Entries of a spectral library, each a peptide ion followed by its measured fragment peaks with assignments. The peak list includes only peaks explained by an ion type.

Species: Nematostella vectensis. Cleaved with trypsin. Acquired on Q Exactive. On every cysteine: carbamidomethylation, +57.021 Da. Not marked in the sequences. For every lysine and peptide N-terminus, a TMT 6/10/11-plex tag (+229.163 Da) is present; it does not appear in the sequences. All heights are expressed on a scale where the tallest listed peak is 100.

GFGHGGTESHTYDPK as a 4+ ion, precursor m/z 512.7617
110.071 100 Imm-H
136.075 6 Imm-Y
167.092 1 internal GH-CO
195.087 2 internal GH
197.102 3 internal SH-CO
225.097 4 internal SH
230.169 12 cleaved tag
237.122 6 internal TY-CO
265.117 1 internal TY
287.190 2 b1
376.274 13 y1
406.263 3 a2
434.258 6 b2
463.285 3 a3
473.326 73 y2
486.260 2 y6-H2O^2+
491.279 35 b3
588.352 5 y3
600.342 18 a4
628.337 15 b4
685.358 8 b5
742.380 6 b6
751.414 3 y4
815.432 2 a7
825.416 7 b7-H2O
843.427 3 b7
852.461 2 y5
954.458 3 b8-H2O
972.467 8 b8
1031.506 2 a9
1041.490 11 b9-H2O
1059.499 10 b9
1168.564 13 a10
1178.547 2 b10-H2O
1196.558 4 b10
1269.610 2 a11
1279.597 5 b11-H2O
1297.607 2 b11
1402.673 1 y11-H2O
1557.684 2 b13-H2O
1575.696 1 b13
Assignment confidence: 99%

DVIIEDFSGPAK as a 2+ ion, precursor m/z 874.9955
120.080 14 Imm-F
230.169 95 cleaved tag
243.133 7 internal IE
345.196 83 b1
376.274 60 y1
416.269 35 a2
444.263 100 b2
529.352 16 a3
544.363 38 y3
557.347 98 b3
601.384 53 y4
670.431 43 b4
688.416 36 y5
799.472 24 b5
835.483 56 y6
865.988 19 precursor-H2O^2+
914.498 65 b6
950.510 29 y7
1033.572 5 a7
1061.558 20 b7
1079.551 41 y8
1130.589 5 b8-H2O
1148.599 18 b8
1192.637 37 y9
1205.620 12 b9
1305.718 20 y10
1373.708 5 b11
1404.788 10 y11
Assignment confidence: 99%

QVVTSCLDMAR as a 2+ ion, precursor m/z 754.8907
104.053 12 Imm-M
112.087 8 Imm-R-NH3
133.042 10 Imm-C(cam)
158.092 12 y1-NH3
175.118 69 y1
203.084 3 internal MA
229.128 15 y2-NH3
230.169 73 cleaved tag
246.155 7 y2
247.073 3 internal DM
330.232 29 a1
360.169 7 y3-NH3
377.195 100 y3
389.147 7 internal CLD
429.300 14 a2
457.295 43 b2
475.195 6 y4-NH3
492.222 5 y4
528.368 5 a3
556.363 38 b3
605.304 3 y5
657.410 20 b4
726.430 6 b5-H2O
744.442 11 b5
745.880 6 precursor-H2O^2+
746.375 12 precursor-NH3^2+
765.334 3 y6
852.365 10 y7
876.476 5 a6
886.463 4 b6-H2O
904.472 13 b6
953.412 25 y8
1017.558 4 b7
1052.482 32 y9
1132.582 47 b8
1151.549 39 y10
1263.622 5 b9
Assignment confidence: 99%

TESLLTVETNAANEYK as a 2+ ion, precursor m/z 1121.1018
136.075 5 Imm-Y
230.169 100 cleaved tag
303.221 11 a1
331.216 23 b1
376.274 60 y1
432.264 12 a2
460.259 40 b2
519.296 9 a3
529.280 5 b3-H2O
539.337 48 y2
547.290 58 b3
632.379 25 a4
642.363 11 b4-H2O
650.368 6 y3-H2O
660.373 69 b4
668.379 16 y3
745.466 5 a5
773.457 58 b5
782.421 25 y4
853.458 19 y5
856.494 20 b6-H2O
874.504 35 b6
924.493 14 y6
955.562 21 b7-H2O
973.572 13 b7
1038.535 13 y7
1102.615 20 b8
1139.586 17 y8
1203.663 6 b9
1268.625 22 y9
1317.708 5 b10
1367.695 13 y10
1388.742 8 b11
1468.740 19 y11
1581.822 7 y12
Assignment confidence: 99%